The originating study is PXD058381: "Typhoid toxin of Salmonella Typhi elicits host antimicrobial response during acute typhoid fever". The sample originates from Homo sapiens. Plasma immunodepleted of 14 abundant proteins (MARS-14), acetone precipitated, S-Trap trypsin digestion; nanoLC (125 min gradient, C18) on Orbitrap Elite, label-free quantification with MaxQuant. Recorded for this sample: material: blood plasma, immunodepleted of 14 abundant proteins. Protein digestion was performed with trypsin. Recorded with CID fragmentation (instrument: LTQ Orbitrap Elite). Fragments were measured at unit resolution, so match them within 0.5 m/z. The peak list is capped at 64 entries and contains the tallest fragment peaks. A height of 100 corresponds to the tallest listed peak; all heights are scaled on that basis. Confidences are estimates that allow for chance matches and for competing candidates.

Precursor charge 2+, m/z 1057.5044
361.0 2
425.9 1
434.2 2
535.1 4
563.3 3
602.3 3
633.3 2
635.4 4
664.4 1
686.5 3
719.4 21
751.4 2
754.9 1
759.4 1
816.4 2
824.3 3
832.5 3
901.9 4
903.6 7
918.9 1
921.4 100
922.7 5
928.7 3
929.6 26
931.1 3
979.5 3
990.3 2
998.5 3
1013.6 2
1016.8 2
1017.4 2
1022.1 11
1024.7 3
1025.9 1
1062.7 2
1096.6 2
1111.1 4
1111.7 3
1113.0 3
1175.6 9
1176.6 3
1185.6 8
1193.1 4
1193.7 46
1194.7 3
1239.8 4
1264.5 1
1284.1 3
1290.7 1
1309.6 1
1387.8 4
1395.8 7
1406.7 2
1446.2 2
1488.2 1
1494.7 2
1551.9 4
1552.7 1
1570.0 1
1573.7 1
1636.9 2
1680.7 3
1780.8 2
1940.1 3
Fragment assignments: 434.2 (y4), 664.4 (y6), 824.3 (y7), 921.4 (y8), 1185.6 (y10), 1395.8 (y12), 719.4 (b6), 929.6 (b8), 1193.7 (b10), 1290.7 (b11), 1680.7 (b14), 1940.1 (b17), 903.6 (y8-18), 1175.6 (b10-18), 1194.7 (b10 13C)
Assignment: YGQTIRPIC[Trioxidation]LPC[Carbamidomethyl]TEGTTR
Match confidence: 0.90
PTMs: trioxidation on C9 and carbamidomethylation on C12
Formula: C87H144N26O31S2
Share of listed intensity explained: 64%
Stretches of unproven order: Y1-R6, P7-I8, C9-L10, T13-E14, G15-T17